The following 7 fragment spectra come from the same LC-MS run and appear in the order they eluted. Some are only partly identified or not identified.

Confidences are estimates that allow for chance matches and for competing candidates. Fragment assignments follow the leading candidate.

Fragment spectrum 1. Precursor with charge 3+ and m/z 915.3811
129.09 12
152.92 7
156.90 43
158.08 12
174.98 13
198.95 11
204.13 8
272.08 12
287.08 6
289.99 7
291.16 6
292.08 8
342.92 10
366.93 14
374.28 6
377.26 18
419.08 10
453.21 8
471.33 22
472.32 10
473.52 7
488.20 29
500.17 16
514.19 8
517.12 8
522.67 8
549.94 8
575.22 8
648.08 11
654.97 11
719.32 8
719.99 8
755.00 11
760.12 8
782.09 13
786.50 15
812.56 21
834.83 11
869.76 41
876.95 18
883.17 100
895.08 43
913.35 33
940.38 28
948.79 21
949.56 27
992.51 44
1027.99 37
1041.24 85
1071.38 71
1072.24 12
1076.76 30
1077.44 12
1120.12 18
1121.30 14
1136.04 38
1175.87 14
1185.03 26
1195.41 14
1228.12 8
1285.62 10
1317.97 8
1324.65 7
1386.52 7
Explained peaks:
174.98 → b2 or y1
272.08 → y2 or b3-18
289.99 → b3
377.26 → b4
471.33 → y4
488.20 → b5-18
575.22 → b6-18
812.56 → y7
869.76 → b19-98(2+) or y17-98(2+)
883.17 → precursor-98(3+)
913.35 → y18-98(2+)
948.79 → y19-98(2+)
949.56 → y9-17
1041.24 → y20(2+)
1071.38 → y22-98(2+) or b22-18(2+)
1076.76 → y21(2+)
1120.12 → y22(2+)
1285.62 → b26(2+) or y25(2+)
Best hit: SSDSESASASSSGS(ph)ERDAGPEPDKAPR [0.45]; else SSDSESASASS(ph)SGSERDAGPEPDKAPR [0.25]; else SSDSESASASSS(ph)GSERDAGPEPDKAPR [0.15]; else SSDSESASAS(ph)SSGSERDAGPEPDKAPR [0.10]
Observed mass: 2743.121 Da

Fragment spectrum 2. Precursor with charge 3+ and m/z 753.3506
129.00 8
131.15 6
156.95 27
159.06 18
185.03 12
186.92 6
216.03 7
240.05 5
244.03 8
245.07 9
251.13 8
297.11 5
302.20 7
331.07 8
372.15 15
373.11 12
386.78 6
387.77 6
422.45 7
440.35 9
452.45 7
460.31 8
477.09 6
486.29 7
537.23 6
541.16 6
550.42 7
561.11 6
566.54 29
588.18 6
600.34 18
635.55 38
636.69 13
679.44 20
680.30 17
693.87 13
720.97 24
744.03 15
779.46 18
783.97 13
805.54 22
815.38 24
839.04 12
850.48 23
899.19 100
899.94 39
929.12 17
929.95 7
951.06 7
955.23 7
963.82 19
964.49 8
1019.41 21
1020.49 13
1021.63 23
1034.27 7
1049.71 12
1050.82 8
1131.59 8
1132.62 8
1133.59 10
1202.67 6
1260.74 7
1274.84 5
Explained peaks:
131.15 → a2
159.06 → b2
216.03 → b3
331.07 → b4
460.31 → b5
537.23 → y5
566.54 → y10(2+)
679.44 → y12(2+)
744.03 → y13(2+)
779.46 → y14(2+)
815.38 → y15(2+)
850.48 → y16(2+)
899.19 → y17(2+) or b10
963.82 → y18(2+)
1049.71 → y20(2+)
1131.59 → y10
1260.74 → y11
Best hit: SAGDEPAAAEPEPRPEDAGHRP with an M+2 precursor [0.99]
Molecular formula: C93H142N30O36
Observed mass: 2257.030 Da (M+2 peak)

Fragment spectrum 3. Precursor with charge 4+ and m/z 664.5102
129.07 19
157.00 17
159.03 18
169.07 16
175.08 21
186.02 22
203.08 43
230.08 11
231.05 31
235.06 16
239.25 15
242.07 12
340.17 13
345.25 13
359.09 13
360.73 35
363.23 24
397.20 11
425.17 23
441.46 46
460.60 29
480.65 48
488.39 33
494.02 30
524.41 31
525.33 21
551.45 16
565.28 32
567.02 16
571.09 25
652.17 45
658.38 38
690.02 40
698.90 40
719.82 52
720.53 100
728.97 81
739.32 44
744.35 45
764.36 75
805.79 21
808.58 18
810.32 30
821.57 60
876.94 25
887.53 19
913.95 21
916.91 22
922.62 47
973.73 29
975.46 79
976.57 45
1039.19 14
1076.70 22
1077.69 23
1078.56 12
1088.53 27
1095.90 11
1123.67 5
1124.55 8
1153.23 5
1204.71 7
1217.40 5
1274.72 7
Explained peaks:
129.07 → a1
157.00 → y1-18
175.08 → y1
494.02 → y4
565.28 → y5
652.17 → y6
719.82 → b12-18(2+)
728.97 → b12(2+)
739.32 → y7
764.36 → b13(2+)
810.32 → y8
821.57 → b14(2+)
887.53 → b7
922.62 → b16(2+)
1123.67 → b21-17(2+)
Best hit: RYESYGMHSDDDANSDASSACSER with an M+2 precursor [0.90]
Molecular formula: C103H153N33O46S2
Observed mass: 2654.012 Da (M+2 peak)

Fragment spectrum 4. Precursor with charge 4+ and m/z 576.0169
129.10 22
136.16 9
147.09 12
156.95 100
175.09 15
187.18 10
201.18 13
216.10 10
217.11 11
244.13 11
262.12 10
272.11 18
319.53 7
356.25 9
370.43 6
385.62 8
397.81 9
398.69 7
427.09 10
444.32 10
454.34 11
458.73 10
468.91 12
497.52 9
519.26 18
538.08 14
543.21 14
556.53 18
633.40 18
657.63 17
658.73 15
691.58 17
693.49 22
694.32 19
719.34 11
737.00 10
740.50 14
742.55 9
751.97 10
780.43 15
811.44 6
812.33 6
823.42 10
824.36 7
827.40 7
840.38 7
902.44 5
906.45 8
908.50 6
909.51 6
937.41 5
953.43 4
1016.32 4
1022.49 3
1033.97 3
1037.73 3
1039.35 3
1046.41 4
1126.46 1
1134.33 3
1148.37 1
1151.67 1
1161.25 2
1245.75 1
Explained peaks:
129.10 → y1-18
147.09 → y1
427.09 → b4
538.08 → b11(2+)
657.63 → y12(2+)
693.49 → y13(2+)
719.34 → b21(3+)
737.00 → y14(2+)
742.55 → b7
780.43 → y15(2+)
811.44 → b8-18
902.44 → y8
909.51 → b18(2+)
1022.49 → y9-17
1039.35 → y9
1126.46 → y10
Best hit: LPSEDSLSSASTSHSEN(deam)SVHTK [0.85]
Molecular formula: C93H149N27O41
Observed mass: 2300.038 Da

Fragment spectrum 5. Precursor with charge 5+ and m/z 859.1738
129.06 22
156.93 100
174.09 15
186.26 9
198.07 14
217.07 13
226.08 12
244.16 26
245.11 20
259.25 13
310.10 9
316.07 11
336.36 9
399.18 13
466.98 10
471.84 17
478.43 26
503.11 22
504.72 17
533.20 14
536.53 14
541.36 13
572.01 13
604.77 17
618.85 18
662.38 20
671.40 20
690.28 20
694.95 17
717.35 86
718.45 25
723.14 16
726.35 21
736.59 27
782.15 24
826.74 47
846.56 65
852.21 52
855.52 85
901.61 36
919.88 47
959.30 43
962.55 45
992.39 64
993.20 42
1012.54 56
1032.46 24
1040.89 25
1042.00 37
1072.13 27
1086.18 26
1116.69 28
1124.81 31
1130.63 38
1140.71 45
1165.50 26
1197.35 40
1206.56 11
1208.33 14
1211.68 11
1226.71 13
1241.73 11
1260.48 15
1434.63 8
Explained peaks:
226.08 → b2-18
244.16 → b2
471.84 → y8(2+)
533.20 → y4
536.53 → y9(2+)
604.77 → y10(2+)
717.35 → y12(2+)
782.15 → y13(2+)
846.56 → y14(2+)
852.21 → b16(2+)
919.88 → y25(3+)
959.30 → b9-17
962.55 → y27(3+)
1032.46 → y18(2+)
1124.81 → y31(3+)
1140.71 → y20(2+)
1197.35 → y21(2+)
1208.33 → y10
1226.71 → b24-18(2+)
Best hit: QDSQDNCKGWNEGALGGHLSESGVEEEPQHESGQHQTER with an M+2 precursor [0.75]; else QDSQDNCKGWN(deam)EGALGGHLSESGVEEEPQHESGQHQTER with an M+1 precursor [0.10]
Observed mass: 4290.833 Da (M+2 peak)

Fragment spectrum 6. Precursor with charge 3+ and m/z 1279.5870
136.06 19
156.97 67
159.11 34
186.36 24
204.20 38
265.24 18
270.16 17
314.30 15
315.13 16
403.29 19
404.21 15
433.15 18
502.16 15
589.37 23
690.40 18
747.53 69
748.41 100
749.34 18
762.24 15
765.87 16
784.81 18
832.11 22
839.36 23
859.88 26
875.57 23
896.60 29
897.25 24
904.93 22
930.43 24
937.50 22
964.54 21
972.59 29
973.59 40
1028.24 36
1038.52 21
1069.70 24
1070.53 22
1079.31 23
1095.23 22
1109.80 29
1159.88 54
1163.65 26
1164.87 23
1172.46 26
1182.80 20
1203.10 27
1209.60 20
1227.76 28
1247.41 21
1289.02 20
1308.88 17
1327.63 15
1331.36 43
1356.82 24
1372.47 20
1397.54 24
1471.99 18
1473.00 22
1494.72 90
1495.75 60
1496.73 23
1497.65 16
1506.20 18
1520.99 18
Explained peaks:
136.06 → imm. Y
159.11 → imm. W
204.20 → y2
314.30 → y3-18
315.13 → y3-17
403.29 → y4
589.37 → y5
690.40 → y6
747.53 → y7
762.24 → b8-18 or b14(2+)
875.57 → y8
897.25 → b17(2+)
937.50 → b18-18(2+)
1028.24 → b19(2+)
1038.52 → y9
1069.70 → b20-18(2+)
1172.46 → b11-18
1247.41 → b12
1397.54 → y13
1494.72 → y14
1495.75 → y14 13C
Best hit: GQGEYTGSWSHGFEVLGVYTWPSGNTYQGTWAQGK with an M+1 precursor [0.85]
Molecular formula: C175H239N45O54
Observed mass: 3835.739 Da (M+1 peak)

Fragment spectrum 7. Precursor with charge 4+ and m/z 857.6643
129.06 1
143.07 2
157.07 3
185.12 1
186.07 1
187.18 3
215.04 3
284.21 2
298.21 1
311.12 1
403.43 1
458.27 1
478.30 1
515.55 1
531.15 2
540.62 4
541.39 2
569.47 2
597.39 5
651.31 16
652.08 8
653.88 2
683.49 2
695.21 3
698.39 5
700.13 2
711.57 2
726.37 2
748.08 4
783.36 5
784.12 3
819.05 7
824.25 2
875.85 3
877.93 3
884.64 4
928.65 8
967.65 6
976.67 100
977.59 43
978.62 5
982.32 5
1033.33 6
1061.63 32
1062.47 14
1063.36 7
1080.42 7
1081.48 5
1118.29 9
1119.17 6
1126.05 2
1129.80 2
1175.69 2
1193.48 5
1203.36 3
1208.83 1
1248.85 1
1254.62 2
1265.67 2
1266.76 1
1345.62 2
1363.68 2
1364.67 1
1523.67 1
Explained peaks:
157.07 → y1-18
187.18 → a2
215.04 → b2
284.21 → b3-98
651.31 → y18(3+)
695.21 → b6
698.39 → y6
726.37 → b7-98
748.08 → y13(2+)
819.05 → y15(2+)
824.25 → b7
884.64 → y16(2+)
976.67 → y18(2+)
982.32 → b10-98
1033.33 → y19(2+)
1061.63 → y20(2+)
1080.42 → b10
1118.29 → y21(2+)
1193.48 → b11
1203.36 → y23(2+)
1265.67 → b13-98
1345.62 → b13-18
Best hit: TLS(ph)PSEEAQGLLGLPSMAAEVEAPRDHLAAMR [0.90]; else TLSPS(ph)EEAQGLLGLPSMAAEVEAPRDHLAAMR [0.05]
Molecular formula: C142H236N41O51PS2
Observed mass: 3426.628 Da

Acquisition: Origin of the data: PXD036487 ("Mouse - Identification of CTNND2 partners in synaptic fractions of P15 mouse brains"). Sample species: Mus musculus. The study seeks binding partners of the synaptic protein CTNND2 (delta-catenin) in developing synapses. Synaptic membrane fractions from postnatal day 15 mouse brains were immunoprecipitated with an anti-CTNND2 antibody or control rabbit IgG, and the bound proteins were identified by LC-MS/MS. Experimental condition: strain: Swiss; material: brain synaptic membrane fraction; time: postnatal day 15. Proteins were subjected to digestion with trypsin. The instrument was Orbitrap Fusion, and the fragmentation method was HCD. Fragment m/z values are accurate only to about 0.5.